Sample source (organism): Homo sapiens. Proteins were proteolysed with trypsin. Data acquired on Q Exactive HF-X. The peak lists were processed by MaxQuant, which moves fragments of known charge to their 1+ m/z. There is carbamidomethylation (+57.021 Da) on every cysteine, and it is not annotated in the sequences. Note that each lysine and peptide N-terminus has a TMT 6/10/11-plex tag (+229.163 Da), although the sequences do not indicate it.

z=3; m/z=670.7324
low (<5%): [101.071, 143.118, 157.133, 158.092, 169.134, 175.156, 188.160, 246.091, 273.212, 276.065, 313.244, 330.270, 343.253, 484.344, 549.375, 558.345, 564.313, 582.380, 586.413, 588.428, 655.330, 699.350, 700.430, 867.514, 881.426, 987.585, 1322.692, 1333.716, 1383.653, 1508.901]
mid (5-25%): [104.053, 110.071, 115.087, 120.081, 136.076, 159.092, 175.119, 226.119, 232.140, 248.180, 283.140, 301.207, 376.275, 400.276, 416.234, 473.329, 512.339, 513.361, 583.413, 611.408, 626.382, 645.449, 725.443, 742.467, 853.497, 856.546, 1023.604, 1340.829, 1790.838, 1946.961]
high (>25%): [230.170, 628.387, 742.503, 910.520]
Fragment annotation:
* 628.387 = b(4)
* 742.503 = y(5)
* 230.170 = cleaved tag
* 910.520 = b(7)
* 226.119 = int(PQ)
* 512.339 = int(PGK)
* 400.276 = b(2)
* 853.497 = b(6)
* 513.361 = b(3)
* 611.408 = int(PGKV)
* 283.140 = int(PQG)
* 856.546 = y(6)
* 301.207 = b(1)
* 645.449 = y(4)
* 104.053 = imm. M
* 725.443 = b(5)
* 626.382 = int(NPGK)
* 1023.604 = b(8)
* 588.428 = y(3)
* 987.585 = y(7)
* 101.071 = imm. Q
* 246.091 = int(MN)
* 273.212 = a(1)
Candidate: AVLDPQGLMNPGKVL (prob. 99%)
Mods: only the fixed ones
Elemental formula: C85[13C]8H158N20[15N]2O24S
Calculated mass: 2009.1749 Da
Explained intensity: 63%
Cleavages seen: 12 of 14
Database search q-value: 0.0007
From protein: Probable D-lactate dehydrogenase, mitochondrial (LDHD, Q86WU2)
Organism: Homo sapiens
Observed mass: 2009.175 Da